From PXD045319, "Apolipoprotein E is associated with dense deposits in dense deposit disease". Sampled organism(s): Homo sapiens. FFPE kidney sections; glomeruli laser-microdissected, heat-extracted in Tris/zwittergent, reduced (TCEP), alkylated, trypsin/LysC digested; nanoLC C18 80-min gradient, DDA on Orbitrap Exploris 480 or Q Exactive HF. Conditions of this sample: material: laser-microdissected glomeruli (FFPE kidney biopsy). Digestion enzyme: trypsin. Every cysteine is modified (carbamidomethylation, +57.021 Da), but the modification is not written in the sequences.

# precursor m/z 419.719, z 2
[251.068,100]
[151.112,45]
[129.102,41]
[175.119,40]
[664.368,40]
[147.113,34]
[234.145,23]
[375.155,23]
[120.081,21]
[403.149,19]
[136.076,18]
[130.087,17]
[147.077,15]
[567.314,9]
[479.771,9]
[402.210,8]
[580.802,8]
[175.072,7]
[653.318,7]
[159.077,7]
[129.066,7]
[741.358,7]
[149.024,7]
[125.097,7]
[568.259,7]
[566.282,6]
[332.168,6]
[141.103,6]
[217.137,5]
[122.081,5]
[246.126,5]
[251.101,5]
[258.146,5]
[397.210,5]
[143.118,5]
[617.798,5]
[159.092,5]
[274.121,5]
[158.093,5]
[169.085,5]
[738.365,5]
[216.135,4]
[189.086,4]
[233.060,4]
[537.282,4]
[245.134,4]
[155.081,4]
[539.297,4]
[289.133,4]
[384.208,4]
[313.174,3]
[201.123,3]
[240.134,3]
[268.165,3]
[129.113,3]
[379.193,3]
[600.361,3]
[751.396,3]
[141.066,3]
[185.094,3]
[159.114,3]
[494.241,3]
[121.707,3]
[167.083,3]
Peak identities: 129.102 -> y1-H2O, 130.087 -> y1-NH3, 136.076 -> immonium Y, 147.077 -> a2, 147.113 -> y1, 175.072 -> b2, 216.135 -> y2-H2O, 234.145 -> y2, 268.165 -> internal-PGL, 397.210 -> y3, 567.314 -> y5, 664.368 -> y6, 751.396 -> y7
Proposed peptide: SSPGLYSK
ID confidence: 99%
Mods: none; Chemical formula: C37H59N9O13; Backbone bonds with an ion: 6 of 7; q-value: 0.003; Source protein: Fermitin family homolog 2 (FERMT2, Q96AC1); Organism: Homo sapiens; Termini: one end was not made by the enzyme; Residues whose order the peaks leave open: G4-L5